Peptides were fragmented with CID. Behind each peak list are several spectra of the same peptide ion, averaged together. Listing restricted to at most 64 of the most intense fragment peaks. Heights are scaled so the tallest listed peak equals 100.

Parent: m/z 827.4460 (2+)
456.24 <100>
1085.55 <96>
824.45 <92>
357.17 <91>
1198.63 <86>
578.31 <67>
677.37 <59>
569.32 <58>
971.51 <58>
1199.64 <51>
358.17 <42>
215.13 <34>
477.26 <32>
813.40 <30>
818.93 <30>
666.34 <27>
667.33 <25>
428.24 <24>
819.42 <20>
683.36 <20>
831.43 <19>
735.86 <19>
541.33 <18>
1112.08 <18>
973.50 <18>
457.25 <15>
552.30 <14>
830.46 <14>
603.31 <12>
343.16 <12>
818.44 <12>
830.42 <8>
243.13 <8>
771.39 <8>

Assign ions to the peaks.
[(477.26, "y5"), (578.31, "y6"), (677.37, "y7"), (824.45, "y8"), (971.51, "y9"), (1085.55, "y10"), (1198.63, "y11"), (243.13, "b2"), (357.17, "b3"), (456.24, "b4"), (569.32, "b5"), (683.36, "b6"), (830.42, "b7"), (552.30, "b5-17"), (666.34, "b6-17"), (813.40, "b7-17"), (215.13, "a2"), (428.24, "a4"), (541.33, "a5"), (818.44, "precursor-18^2"), (818.93, "precursor-17^2"), (343.16, "internal ENV"), (358.17, "b3 isotope"), (819.42, "precursor-17^2 isotope"), (1199.64, "y11 isotope")]

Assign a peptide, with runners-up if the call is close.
{"LENVLNFFVTATSAK": "99%"}

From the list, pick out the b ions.
b2, b3, b4, b5, b6 and b7.

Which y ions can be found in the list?
y5, y6, y7, y8, y9, y10 and y11.

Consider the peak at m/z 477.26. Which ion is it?
Assignment for m/z 477.26: y5, i.e. the last 5 residues (ATSAK), charge 1+.

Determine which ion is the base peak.
The m/z 456.24 peak is b4, meaning the first 4 residues (LENV), charge 1+.